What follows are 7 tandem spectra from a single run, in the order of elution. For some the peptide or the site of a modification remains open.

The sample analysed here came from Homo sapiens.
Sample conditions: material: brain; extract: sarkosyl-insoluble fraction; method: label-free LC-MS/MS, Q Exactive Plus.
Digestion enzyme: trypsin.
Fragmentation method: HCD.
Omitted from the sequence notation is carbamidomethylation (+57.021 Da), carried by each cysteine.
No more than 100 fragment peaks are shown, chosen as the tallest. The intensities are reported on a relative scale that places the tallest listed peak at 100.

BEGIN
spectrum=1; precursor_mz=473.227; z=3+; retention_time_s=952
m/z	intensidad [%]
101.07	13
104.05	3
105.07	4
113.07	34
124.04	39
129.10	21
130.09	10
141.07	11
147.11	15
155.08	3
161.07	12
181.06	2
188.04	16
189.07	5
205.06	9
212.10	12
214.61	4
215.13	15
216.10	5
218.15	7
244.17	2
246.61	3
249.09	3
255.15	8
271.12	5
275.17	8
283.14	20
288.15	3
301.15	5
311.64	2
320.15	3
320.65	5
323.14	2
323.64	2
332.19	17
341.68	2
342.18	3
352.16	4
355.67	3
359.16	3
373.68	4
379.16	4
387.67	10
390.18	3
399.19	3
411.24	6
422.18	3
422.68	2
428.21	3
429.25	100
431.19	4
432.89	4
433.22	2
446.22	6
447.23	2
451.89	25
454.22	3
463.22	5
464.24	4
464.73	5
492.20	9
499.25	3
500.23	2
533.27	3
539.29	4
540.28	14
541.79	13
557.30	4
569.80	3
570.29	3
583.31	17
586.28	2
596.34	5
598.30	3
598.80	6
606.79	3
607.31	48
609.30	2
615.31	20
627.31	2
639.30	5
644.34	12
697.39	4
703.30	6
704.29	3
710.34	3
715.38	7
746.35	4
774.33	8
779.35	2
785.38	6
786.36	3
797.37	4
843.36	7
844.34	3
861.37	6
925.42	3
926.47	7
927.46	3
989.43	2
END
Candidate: GM[+15.9949]MRPNASQPGGAK
Posterior probability: 0.80
Other contenders: GMM[+15.9949]RPNASQPGGAK (0.15)
Annotation (top candidate): y1 = 147.11, y2 = 218.15, y3 = 275.17, y4 = 332.19, y5 = 429.25, y5²⁺ = 215.13, y6 = 557.30, y7 = 644.34, y8 = 715.38, y10 = 926.47, y11²⁺ = 541.79, y12²⁺ = 607.31, b2 = 205.06, b4 = 492.20, b4²⁺ = 246.61, b6 = 703.30, b6²⁺ = 352.16, b7 = 774.33, b7²⁺ = 387.67, b8 = 861.37, b8²⁺ = 431.19, b9 = 989.43, y1-H2O = 129.10, y1-NH3 = 130.09, y6-NH3 = 540.28, y7-NH3 = 627.31, y11-NH3²⁺ = 533.27, y12-H2O²⁺ = 598.30, y12-NH3²⁺ = 598.80, b2-CH4SO = 141.07, b4-CH4SO = 428.21, b6-CH4SO = 639.30, b7-CH4SO = 710.34, b7-NH3²⁺ = 379.16, b8-CH4SO = 797.37, b8-H2O = 843.36, b8-NH3 = 844.34, b8-H2O²⁺ = 422.18, b8-NH3²⁺ = 422.68, a7 = 746.35, p-CH4SO³⁺ = 451.89, PG internal = 155.08, PN internal = 212.10, SQ internal = 216.10, PNA internal = 283.14, MR internal = 288.15, Imm-Q = 101.07, Imm-M = 104.05

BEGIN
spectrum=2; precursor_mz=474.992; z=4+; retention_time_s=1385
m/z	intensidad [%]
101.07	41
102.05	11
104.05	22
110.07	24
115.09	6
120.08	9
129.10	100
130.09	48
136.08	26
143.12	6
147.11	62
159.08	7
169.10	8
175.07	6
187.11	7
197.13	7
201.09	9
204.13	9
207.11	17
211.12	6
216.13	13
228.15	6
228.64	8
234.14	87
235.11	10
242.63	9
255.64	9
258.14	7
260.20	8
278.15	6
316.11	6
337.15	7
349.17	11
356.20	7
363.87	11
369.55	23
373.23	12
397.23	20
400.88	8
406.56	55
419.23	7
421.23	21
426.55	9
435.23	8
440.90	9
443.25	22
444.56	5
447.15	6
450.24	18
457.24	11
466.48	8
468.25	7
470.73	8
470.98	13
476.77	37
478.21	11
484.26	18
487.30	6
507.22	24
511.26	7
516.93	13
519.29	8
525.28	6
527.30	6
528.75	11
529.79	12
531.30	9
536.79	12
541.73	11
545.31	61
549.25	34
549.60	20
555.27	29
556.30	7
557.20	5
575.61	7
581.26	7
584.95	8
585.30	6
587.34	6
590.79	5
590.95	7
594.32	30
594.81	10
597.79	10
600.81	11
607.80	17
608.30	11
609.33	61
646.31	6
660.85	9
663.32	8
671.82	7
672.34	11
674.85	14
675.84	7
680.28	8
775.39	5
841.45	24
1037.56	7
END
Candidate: ARQQAQIRHQMAEDSK
Posterior probability: 0.99
Other contenders: none
Calculated mass: 1895.9384 Da; Backbone bonds with an ion: 13 of 15
Annotation: y1 = 147.11, y2 = 234.14, y3 = 349.17, y4 = 478.21, y5 = 549.25, y6 = 680.28, y10²⁺ = 607.80, b2 = 228.15, b3 = 356.20, b4 = 484.26, b4²⁺ = 242.63, b5²⁺ = 278.15, b8²⁺ = 476.77, b9²⁺ = 545.31, b9³⁺ = 363.87, b10²⁺ = 609.33, b10³⁺ = 406.56, b11²⁺ = 674.85, b11³⁺ = 450.24, b13³⁺ = 516.93, b14³⁺ = 555.27, y1-H2O = 129.10, y1-NH3 = 130.09, y2-H2O = 216.13, y11-NH3²⁺ = 663.32, b2-NH3 = 211.12, b9-NH3²⁺ = 536.79, b10-NH3²⁺ = 600.81, p-NH3⁴⁺ = 470.73, AE internal = 201.09, AED internal = 316.11, MAED internal = 447.15, Imm-Q = 101.07, Imm-E = 102.05, Imm-M = 104.05, Imm-H = 110.07, p-NH3⁴⁺ iso1 = 470.98

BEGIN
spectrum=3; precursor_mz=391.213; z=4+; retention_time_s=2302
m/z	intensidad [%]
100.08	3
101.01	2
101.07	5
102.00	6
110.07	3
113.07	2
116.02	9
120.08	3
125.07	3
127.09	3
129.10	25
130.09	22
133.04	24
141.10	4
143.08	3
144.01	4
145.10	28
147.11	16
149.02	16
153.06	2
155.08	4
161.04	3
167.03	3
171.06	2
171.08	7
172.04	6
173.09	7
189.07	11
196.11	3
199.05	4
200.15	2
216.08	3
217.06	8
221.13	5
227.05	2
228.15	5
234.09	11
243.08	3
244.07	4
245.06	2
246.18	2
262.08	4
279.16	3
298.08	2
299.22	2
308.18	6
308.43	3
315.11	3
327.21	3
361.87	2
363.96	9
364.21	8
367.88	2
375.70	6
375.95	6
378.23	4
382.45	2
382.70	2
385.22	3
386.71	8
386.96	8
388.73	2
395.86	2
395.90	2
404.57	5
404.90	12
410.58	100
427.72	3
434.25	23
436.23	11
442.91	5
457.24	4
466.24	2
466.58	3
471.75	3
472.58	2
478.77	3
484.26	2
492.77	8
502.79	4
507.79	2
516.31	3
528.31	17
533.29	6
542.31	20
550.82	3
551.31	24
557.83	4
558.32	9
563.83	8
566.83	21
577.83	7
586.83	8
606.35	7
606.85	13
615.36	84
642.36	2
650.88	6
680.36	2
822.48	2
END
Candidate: CTAPTRVTCRLVK
Posterior probability: 0.99
Other contenders: none
Calculated mass: 1560.8229 Da; Backbone bonds with an ion: 7 of 12
Annotation: y1 = 147.11, y2 = 246.18, y6²⁺ = 388.73, y8²⁺ = 516.31, y9²⁺ = 566.83, y9³⁺ = 378.23, y10²⁺ = 615.36, y10³⁺ = 410.58, y10⁴⁺ = 308.18, y11²⁺ = 650.88, y11³⁺ = 434.25, b2 = 262.08, b12³⁺ = 472.58, y1-H2O = 129.10, y1-NH3 = 130.09, y8-NH3²⁺ = 507.79, y9-H2O²⁺ = 557.83, y9-NH3²⁺ = 558.32, y10-H2O²⁺ = 606.35, y10-NH3²⁺ = 606.85, y11-NH3²⁺ = 642.36, b2-H2O = 244.07, b3-H2O = 315.11, a1 = 133.04, a2 = 234.09, p-H2O⁴⁺ = 386.71, TA-CO internal = 145.10, TA-H2O internal = 155.08, TA internal = 173.09, y10⁴⁺ iso1 = 308.43, p-H2O⁴⁺ iso1 = 386.96

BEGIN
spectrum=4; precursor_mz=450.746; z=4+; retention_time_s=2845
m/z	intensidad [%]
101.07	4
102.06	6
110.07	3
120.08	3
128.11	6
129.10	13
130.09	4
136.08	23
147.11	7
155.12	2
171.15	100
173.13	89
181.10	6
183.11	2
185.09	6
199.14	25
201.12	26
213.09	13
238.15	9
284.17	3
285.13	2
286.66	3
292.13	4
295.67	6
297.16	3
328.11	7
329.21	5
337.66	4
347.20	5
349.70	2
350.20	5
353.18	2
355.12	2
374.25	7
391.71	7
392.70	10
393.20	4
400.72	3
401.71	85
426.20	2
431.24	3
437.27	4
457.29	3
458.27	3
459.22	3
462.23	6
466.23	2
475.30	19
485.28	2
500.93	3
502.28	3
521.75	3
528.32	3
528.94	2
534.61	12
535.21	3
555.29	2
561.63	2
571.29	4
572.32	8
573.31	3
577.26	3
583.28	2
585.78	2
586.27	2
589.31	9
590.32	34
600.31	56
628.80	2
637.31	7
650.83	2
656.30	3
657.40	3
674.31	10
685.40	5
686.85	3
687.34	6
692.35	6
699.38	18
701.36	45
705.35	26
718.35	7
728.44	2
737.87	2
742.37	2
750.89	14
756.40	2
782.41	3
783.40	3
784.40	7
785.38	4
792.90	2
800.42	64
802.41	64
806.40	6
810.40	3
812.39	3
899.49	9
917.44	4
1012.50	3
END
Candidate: VVTVTRNLDPDDTARK
Posterior probability: 0.99
Other contenders: none
Calculated mass: 1798.9537 Da; Backbone bonds with an ion: 11 of 15
Annotation: y1 = 147.11, y3 = 374.25, y4 = 475.30, y4²⁺ = 238.15, y5 = 590.32, y5²⁺ = 295.67, y6 = 705.35, y6²⁺ = 353.18, y7 = 802.41, y7²⁺ = 401.71, y8 = 917.44, y8²⁺ = 459.22, y11²⁺ = 650.83, y12²⁺ = 701.36, y13²⁺ = 750.89, y13³⁺ = 500.93, y14³⁺ = 534.61, b2 = 199.14, y1-H2O = 129.10, y1-NH3 = 130.09, y4-H2O = 457.29, y4-NH3 = 458.27, y5-H2O = 572.32, y5-H2O²⁺ = 286.66, y6-H2O = 687.34, y7-H2O = 784.40, y7-NH3 = 785.38, y7-H2O²⁺ = 392.70, y9-H2O = 1012.50, y12-H2O²⁺ = 692.35, y13-NH3²⁺ = 742.37, y14-NH3²⁺ = 792.90, a2 = 171.15, VT-CO internal = 173.13, VT-H2O internal = 183.11, DP-CO internal = 185.09, VT internal = 201.12, DP internal = 213.09, DPD internal = 328.11, TRNL internal = 485.28, PDDTAR internal = 656.30

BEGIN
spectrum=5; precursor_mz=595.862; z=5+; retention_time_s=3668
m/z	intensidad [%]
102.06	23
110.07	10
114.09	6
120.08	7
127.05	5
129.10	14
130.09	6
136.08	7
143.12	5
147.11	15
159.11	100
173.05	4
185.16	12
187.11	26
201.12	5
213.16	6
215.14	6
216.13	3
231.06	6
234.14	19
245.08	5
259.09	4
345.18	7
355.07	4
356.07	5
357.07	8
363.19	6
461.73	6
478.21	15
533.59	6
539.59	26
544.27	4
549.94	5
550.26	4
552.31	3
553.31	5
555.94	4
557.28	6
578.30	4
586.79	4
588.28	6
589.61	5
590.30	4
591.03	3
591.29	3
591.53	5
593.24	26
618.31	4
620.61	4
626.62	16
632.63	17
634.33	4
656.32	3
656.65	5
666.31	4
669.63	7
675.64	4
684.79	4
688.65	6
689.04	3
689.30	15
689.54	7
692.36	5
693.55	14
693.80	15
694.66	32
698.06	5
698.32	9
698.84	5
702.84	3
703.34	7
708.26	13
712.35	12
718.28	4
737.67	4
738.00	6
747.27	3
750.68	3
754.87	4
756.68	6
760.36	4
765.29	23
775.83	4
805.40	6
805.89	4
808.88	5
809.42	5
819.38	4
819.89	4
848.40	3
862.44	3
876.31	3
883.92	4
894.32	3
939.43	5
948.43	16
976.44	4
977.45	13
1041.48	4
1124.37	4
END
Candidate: SVEEELHQRGHVAHLEDDEGDDDESK
Posterior probability: 0.90
Other contenders: none
Calculated mass: 2974.2813 Da; Backbone bonds with an ion: 12 of 25
Annotation: y1 = 147.11, y2 = 234.14, y3 = 363.19, y4 = 478.21, y5 = 593.24, y6 = 708.26, y7 = 765.29, y8 = 894.32, y10 = 1124.37, b2 = 187.11, b14²⁺ = 805.40, b17³⁺ = 656.32, b18²⁺ = 1041.48, b18³⁺ = 694.66, b19³⁺ = 737.67, b20³⁺ = 756.68, y1-H2O = 129.10, y1-NH3 = 130.09, y2-H2O = 216.13, y3-H2O = 345.18, y7-H2O = 747.27, y8-H2O = 876.31, a2 = 159.11, GD internal = 173.05, DD internal = 231.06, ED internal = 245.08, EE internal = 259.09, Imm-E = 102.06, Imm-H = 110.07, b17³⁺ iso1 = 656.65, b19³⁺ iso1 = 738.00

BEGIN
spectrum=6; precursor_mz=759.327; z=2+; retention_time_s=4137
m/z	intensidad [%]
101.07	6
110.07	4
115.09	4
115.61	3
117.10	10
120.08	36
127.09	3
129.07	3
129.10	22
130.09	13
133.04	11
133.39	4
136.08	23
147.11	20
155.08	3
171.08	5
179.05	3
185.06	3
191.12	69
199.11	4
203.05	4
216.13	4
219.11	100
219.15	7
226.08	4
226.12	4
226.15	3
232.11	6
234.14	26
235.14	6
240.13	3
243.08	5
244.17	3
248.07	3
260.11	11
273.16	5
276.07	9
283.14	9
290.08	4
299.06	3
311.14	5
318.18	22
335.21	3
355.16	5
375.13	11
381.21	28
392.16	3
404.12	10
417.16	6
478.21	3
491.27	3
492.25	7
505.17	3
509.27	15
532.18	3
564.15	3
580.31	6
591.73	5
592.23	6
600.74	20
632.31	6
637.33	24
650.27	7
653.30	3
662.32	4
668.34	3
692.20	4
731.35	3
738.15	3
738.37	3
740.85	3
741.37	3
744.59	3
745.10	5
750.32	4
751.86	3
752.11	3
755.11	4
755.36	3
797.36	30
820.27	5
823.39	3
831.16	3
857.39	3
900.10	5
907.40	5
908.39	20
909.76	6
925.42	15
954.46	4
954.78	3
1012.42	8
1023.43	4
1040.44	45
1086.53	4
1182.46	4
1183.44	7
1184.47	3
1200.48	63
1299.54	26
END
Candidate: AFVCDQCGAQFSK
Posterior probability: 0.99
Other contenders: none
Calculated mass: 1516.6439 Da; Backbone bonds with an ion: 11 of 12
Annotation: y1 = 147.11, y2 = 234.14, y3 = 381.21, y4 = 509.27, y5 = 580.31, y6 = 637.33, y7 = 797.36, y8 = 925.42, y9 = 1040.44, y10 = 1200.48, y10²⁺ = 600.74, y11 = 1299.54, y11²⁺ = 650.27, b2 = 219.11, b3 = 318.18, b4 = 478.21, y1-H2O = 129.10, y1-NH3 = 130.09, y2-H2O = 216.13, y4-NH3 = 492.25, y8-NH3 = 908.39, y9-NH3 = 1023.43, y10-H2O = 1182.46, y10-NH3 = 1183.44, y10-H2O²⁺ = 591.73, y10-NH3²⁺ = 592.23, a2 = 191.12, p-H2O²⁺ = 750.32, GA internal = 129.07, VC-CO internal = 232.11, CD-CO internal = 248.07, VC internal = 260.11, CD internal = 276.07, VCD internal = 375.13, CDQ internal = 404.12, QCGA internal = 417.16, CDQC internal = 564.15, Imm-Q = 101.07, Imm-F = 120.08, Imm-C(cam) = 133.04

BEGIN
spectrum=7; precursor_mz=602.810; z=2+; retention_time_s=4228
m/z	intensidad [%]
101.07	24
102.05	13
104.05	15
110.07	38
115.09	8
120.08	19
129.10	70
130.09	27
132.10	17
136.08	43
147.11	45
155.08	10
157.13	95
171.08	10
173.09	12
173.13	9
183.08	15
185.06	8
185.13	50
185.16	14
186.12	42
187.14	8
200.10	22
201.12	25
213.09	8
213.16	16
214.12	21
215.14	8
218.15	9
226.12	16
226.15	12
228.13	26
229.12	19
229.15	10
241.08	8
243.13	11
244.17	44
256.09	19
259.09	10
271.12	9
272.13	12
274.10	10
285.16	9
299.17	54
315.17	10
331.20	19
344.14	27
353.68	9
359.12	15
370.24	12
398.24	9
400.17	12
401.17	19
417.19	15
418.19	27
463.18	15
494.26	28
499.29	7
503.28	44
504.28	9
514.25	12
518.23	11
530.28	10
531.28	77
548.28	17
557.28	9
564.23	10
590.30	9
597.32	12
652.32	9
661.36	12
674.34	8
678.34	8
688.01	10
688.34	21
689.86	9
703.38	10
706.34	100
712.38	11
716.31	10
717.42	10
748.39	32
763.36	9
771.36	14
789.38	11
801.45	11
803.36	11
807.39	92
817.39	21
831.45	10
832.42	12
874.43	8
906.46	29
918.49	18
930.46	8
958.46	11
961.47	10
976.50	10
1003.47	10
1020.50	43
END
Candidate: ALNVTPDYSPK
Posterior probability: 0.90
Other contenders: none
Calculated mass: 1203.6136 Da; Backbone bonds with an ion: 8 of 10
Annotation: y1 = 147.11, y2 = 244.17, y3 = 331.20, y4 = 494.26, y6 = 706.34, y6²⁺ = 353.68, y7 = 807.39, y8 = 906.46, y9 = 1020.50, b2 = 185.13, b3 = 299.17, b4 = 398.24, b5 = 499.29, b8 = 874.43, b9 = 961.47, y1-H2O = 129.10, y1-NH3 = 130.09, y2-H2O = 226.15, y7-H2O = 789.38, y9-NH3 = 1003.47, a2 = 157.13, a4 = 370.24, NVT internal = 315.17, PDYS internal = 463.18, Imm-Y = 136.08